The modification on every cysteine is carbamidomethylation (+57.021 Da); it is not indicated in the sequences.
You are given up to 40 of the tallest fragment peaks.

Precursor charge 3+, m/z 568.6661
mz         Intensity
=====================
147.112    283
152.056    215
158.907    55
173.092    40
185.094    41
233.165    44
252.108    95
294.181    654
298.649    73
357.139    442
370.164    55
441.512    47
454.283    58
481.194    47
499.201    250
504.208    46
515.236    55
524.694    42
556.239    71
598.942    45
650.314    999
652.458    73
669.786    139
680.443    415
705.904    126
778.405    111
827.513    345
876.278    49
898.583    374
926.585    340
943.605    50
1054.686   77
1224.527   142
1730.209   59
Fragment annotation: 147.112 is y1, 185.094 is internal PS, 294.181 is y2, 357.139 is internal PSGD, 454.283 is b4, 504.208 is internal PSGDF, 650.314 is y6, 680.443 is b6, 705.904 is b13^2, 778.405 is y7, 827.513 is b7, 898.583 is a8, 926.585 is b8, 1054.686 is b9
Rank 1: RPSILIFVKPSGDFK
How sure: 99%
Matched intensity: 72% | Backbone bonds with an ion: 7 of 14 | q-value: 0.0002 | Protein match: Putative H/ACA ribonucleoprotein complex subunit 2-like protein (Y48A6B.3, Q9XXD4) | Residues the ladder does not order: R1-I4, P10-D13

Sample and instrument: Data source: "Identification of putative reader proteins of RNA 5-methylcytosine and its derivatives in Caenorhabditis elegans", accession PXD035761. The material is from Caenorhabditis elegans. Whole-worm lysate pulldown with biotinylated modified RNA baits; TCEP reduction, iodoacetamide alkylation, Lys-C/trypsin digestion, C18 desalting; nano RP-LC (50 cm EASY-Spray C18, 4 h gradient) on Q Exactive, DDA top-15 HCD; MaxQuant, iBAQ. Recorded for this sample: material: whole worm lysate, RNA bait pulldown; time: gravid adult; medium: NGM plates with E. coli HB101. Proteins were subjected to digestion with trypsin. Run on Q Exactive. The peak lists were processed by MaxQuant, which moves fragments of known charge to their 1+ m/z.